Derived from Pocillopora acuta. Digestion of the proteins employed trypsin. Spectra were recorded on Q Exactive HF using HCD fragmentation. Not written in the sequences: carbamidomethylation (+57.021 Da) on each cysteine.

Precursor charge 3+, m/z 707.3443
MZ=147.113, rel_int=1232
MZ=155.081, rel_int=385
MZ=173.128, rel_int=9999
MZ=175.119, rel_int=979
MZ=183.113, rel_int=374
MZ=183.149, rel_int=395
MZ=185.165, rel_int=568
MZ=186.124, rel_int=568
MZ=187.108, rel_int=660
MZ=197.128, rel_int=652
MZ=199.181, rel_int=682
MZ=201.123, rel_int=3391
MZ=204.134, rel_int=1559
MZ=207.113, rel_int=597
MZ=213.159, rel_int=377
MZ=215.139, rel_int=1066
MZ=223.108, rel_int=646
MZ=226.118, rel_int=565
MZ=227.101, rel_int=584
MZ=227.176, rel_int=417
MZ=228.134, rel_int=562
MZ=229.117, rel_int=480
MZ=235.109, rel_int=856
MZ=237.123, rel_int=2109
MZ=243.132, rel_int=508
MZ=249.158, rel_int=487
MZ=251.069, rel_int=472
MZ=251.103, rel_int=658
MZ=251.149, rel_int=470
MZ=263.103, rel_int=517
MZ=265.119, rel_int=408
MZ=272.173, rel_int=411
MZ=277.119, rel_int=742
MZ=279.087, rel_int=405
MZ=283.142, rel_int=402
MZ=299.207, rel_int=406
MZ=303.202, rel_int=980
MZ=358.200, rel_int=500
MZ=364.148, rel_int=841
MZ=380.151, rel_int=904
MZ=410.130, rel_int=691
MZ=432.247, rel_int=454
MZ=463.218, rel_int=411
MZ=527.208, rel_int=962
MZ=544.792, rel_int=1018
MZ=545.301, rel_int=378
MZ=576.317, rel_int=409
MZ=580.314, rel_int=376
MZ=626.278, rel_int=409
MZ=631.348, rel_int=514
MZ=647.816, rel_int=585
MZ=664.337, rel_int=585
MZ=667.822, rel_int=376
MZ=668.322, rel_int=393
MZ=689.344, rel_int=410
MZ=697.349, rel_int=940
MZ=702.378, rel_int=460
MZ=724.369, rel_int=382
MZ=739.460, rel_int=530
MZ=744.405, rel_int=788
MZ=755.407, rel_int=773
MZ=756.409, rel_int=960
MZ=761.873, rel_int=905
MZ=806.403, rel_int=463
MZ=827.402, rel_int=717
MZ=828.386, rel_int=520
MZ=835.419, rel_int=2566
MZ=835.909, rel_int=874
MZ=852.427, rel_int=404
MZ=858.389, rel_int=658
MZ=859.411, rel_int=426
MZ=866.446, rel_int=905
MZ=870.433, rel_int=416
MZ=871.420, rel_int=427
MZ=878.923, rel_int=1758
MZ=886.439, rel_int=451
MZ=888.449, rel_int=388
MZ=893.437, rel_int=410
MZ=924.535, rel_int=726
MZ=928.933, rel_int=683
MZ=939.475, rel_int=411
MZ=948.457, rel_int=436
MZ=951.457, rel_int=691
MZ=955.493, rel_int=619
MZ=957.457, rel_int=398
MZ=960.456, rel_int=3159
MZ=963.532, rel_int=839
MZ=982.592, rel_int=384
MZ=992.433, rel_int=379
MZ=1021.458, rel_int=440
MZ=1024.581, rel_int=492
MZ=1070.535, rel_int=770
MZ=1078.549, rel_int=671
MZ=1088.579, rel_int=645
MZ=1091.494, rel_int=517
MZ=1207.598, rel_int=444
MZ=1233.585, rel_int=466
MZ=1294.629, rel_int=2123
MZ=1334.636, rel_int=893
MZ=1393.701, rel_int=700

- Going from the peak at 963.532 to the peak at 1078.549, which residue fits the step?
  The observed gap, 115.017, agrees with the residue mass of aspartate (D), 115.027.

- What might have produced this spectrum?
  * TVYSFEVSEDKGFAQEVGK (99%)

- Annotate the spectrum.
  y1: 147.113
a2: 173.128
b2-H2O: 183.113
y2-H2O: 186.124
y2-NH3: 187.108
b2: 201.123
y2: 204.134
int(SF-CO): 207.113
int(YS-CO): 223.108
int(EV): 229.117
int(SF): 235.109
int(YS): 251.103
int(FE): 277.119
y3: 303.202
int(SFE): 364.148
y4: 432.247
int(SFEV): 463.218
y6: 631.348
y12++: 647.816
y13++: 697.349
y14++: 761.873
y8: 835.419
y16++: 878.923
y17-H2O++: 951.457
y17++: 960.456
y9: 963.532
y10: 1078.549
y11: 1207.598
y12: 1294.629
y13: 1393.701

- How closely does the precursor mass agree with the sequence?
  The calculated m/z comes out at 707.3443, for an error of 0.0 ppm.

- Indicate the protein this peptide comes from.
  Uncharacterized protein (PMEA_00028557, A0AAU9VZM7, Pocillopora meandrina), residues 1298 to 1316.

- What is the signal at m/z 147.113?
  The m/z 147.113 peak is y1, meaning the last residue (K), charge 1+.

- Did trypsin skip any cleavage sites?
  1 found, after K11.